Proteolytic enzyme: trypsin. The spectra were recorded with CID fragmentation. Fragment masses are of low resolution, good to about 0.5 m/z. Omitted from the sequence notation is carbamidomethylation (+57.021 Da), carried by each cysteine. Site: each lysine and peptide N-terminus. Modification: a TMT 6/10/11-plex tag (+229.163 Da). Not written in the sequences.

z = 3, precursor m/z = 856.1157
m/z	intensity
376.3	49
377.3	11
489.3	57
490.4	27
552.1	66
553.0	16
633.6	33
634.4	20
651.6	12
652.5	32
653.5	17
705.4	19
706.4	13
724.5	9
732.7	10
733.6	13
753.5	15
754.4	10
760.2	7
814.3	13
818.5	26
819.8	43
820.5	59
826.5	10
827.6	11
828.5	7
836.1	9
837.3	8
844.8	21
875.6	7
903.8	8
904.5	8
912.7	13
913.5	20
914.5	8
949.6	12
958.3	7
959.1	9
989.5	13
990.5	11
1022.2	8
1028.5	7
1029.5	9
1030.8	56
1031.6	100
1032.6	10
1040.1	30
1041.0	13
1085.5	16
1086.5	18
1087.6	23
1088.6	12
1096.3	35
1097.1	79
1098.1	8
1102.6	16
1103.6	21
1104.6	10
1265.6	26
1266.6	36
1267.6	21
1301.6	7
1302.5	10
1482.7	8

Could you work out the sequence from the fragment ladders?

The 3+ precursor at m/z 856.1157 corresponds to a neutral mass of 2565.325 Da.

For the y series, read from the C-terminus and start from water plus a proton (19.018):
y1 376.3: +357.3 = K(+229.16)
y2 489.3: +113.0 = L/I
y3 652.5: +163.2 = Y
y4 753.5: +101.0 = T
y5 913.5: +160.0 = C(+57.02)
y6 1028.5: +115.0 = D
y7 1085.5: +57.0 = G
y9 1301.6: +216.1 = possibly D + T, or E + S
Final y -> MH+: 1264.7 = an unread stretch

The b ladder begins at 1.007 (a proton) and is read from the N-terminus:
b? 705.4: +704.4 = an unread stretch
b? 818.5: +113.1 = L/I
b? 875.6: +57.1 = G
b? 989.5: +113.9 = N
b? 1102.6: +113.1 = L/I
b? 1265.6: +163.0 = Y

The steps fix [704.4 Da]LGNLY[216.1 Da]GDCTYLK, where a mass stands for residues that they leave open. Leu and Ile weigh the same, so both are written L.

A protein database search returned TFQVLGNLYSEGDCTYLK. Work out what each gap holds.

[TMT6plex]-TFQV weighs 704.406, for the gap of 704.4.
SE weighs 216.075, for the gap of 216.1.
The whole peptide comes to 2565.319 Da, against 2565.325 measured.

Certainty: very high
Peak labels: y2 489.3, b16-H2O 2+ 1030.8, y1 376.3, b17 2+ 1096.3, b9 2+ 633.6, y3 652.5, b9 1265.6, b5 818.5, y5 913.5, b4 705.4, y3 isotope 653.5, y7 1085.5, b8 1102.6, y4 753.5, b7 989.5, y9 2+ 651.6, y1 isotope 377.3, b13 2+ 827.6, b11-H2O 2+ or y10 2+ 732.7, y5 isotope 914.5, y9 1301.6, b15 2+ 958.3, b6 875.6, y6 1028.5